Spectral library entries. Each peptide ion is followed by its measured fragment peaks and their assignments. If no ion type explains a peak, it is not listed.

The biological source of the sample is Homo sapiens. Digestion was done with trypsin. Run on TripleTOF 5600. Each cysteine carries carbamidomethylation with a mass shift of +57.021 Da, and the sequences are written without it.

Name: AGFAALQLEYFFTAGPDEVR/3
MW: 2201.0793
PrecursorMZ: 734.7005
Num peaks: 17
86.096 549 L/I immonium
120.083 678 F immonium
276.134 268 b3
347.166 235 b4
377.184 223 FTAG internal
403.231 325 y3
418.208 190 b5
615.318 539 y5
655.301 312 y6-NH3
659.364 270 b7
672.336 999 y6
743.362 629 y7
772.420 235 b8
901.489 280 b9
991.503 280 y9
1064.545 223 b10
1211.605 223 b11
Probability correct: 99%

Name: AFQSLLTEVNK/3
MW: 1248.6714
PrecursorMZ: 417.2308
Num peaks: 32
86.097 243 L/I immonium
101.072 25 Q immonium
120.080 153 F immonium
129.102 46 y1-H2O
191.118 257 a2
201.124 39 SL internal
203.104 48 TE-CO internal
219.111 109 b2
231.099 90 TE internal
261.159 202 y2
276.135 94 FQ internal
295.662 77 y5 2+
330.167 33 TEV internal
343.203 52 y3-NH3
347.174 86 b3
352.209 36 y6 2+
360.225 258 y3
411.233 92 p-H2O 3+
434.206 155 b4
443.257 31 y8-H2O 2+
471.259 66 y4-H2O
489.273 306 y4
507.289 101 y9-H2O 2+
507.778 36 y9-NH3 2+
572.309 58 y5-H2O
590.317 999 y5
642.352 31 b6-H2O
660.368 51 b6
685.375 26 y6-H2O
703.399 247 y6
798.474 30 y7-H2O
885.519 30 y8-H2O
Probability correct: 99%

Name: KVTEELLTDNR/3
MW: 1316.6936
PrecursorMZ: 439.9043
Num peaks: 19
84.081 84 K-NH3 immonium
86.098 301 L/I immonium
175.119 68 y1
231.098 52 TE internal
253.120 58 y4 2+
289.160 433 y2
300.660 52 y5-H2O 2+
309.669 85 y5 2+
360.141 94 TEE internal
404.190 164 y3
433.906 138 p-H2O 3+
458.265 111 b4
505.242 999 y4
569.292 63 b5-H2O
587.297 482 b5
618.320 338 y5
682.375 109 b6-H2O
700.395 883 b6
813.484 71 b7
Probability correct: 99%

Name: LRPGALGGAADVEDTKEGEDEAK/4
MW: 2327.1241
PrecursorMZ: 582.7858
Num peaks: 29
86.096 181 L/I immonium
186.086 97 GGA internal
218.151 136 y2
270.190 161 b2
329.185 97 y3-H2O
333.215 106 b7 2+
361.722 78 b8 2+
397.235 130 b9 2+
467.308 213 a5
495.303 999 b5
580.397 211 a6
608.393 352 b6
625.769 183 y11 2+
648.284 253 y6
665.404 170 b7
675.316 269 y12 2+
722.443 434 b8
732.811 360 y13 2+
759.329 152 y7-H2O
765.471 175 a9
768.345 591 y14 2+
777.324 235 y7
793.473 199 b9
832.365 74 y16 2+
860.887 310 y17 2+
905.418 106 y8
979.546 73 b11
1006.477 74 y9
1250.541 121 y11
Probability correct: 99%